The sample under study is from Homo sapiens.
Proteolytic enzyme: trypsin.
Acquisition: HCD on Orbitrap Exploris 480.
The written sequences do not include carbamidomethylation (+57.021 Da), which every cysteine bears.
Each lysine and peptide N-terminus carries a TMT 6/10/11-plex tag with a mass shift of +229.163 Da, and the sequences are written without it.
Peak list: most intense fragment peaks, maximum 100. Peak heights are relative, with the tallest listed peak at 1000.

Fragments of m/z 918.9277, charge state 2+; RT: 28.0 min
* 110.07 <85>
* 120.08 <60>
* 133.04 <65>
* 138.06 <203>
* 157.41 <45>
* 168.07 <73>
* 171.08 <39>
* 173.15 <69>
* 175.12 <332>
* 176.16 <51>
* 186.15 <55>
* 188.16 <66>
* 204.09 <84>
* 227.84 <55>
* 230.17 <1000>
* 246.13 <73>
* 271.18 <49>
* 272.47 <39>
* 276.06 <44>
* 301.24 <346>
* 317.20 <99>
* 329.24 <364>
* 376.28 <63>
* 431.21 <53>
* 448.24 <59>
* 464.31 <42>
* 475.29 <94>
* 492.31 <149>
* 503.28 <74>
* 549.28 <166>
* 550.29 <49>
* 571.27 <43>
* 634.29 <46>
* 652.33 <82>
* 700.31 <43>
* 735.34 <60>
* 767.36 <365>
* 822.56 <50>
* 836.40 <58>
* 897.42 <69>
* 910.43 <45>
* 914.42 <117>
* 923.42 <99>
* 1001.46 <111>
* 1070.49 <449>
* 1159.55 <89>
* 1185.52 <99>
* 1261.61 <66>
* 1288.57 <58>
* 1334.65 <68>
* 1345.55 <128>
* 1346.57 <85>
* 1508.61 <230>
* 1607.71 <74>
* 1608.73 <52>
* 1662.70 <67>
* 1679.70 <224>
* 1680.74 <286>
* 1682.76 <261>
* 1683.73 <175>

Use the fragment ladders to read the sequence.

In neutral form, the 2+ precursor at m/z 918.9277 has a mass of 1835.841 Da.

Starting from water plus a proton (19.018), the y series reads from the C-terminus:
y1 175.12: +156.10 = R
y3 448.24: +273.12 = possibly C(+57.02) + L/I, or S + W
y4 549.28: +101.04 = T
y 735.34: +186.06 = possibly W, or A + D, or E + G
y 836.40: +101.06 = T
y 923.42: +87.02 = S
y 1070.49: +147.07 = F
y 1185.52: +115.03 = D
y 1345.55: +160.03 = C(+57.02)
y 1508.61: +163.06 = Y
Last y ion to MH+: 328.24 = V with the terminal +229.16

Start at 1.007 (a proton) and follow the b series from the N-terminus:
b1 329.24: +328.23 = V with the terminal +229.16
b2 492.31: +163.07 = Y
b3 652.33: +160.02 = C(+57.02)
b4 767.36: +115.03 = D
b5 914.42: +147.06 = F
b6 1001.46: +87.04 = S
b 1159.55: +158.09 = residues left unassigned

Between the cleavages of b 1159.55 and y 735.34, by the precursor mass: 57.03 = G
Between the cleavages of b 1159.55 and y 549.28, by the precursor mass: 129.03 = E

That gives VYCDFSTGET(273.12 Da)R; these steps do not settle the rest.

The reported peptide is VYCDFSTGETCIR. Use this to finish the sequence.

Gap 273.12 -> C[Carbamidomethyl]I (273.115)
The peptide's calculated mass is 1835.839 Da.

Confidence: very high
Labelled peaks: 120.08: Imm-F, 133.04: Imm-C(cam), 175.12: y1, 230.17: tag ion, 271.18: y2-NH3, 276.06: int CD, 301.24: a1, 329.24: b1, 431.21: y3-NH3, 448.24: y3, 464.31: a2, 492.31: b2, 549.28: y4, 652.33: b3, 735.34: y6, 767.36: b4, 836.40: y7, 914.42: b5, 923.42: y8, 1001.46: b6, 1070.49: y9, 1159.55: b8, 1185.52: y10, 1288.57: b9, 1345.55: y11, 1508.61: y12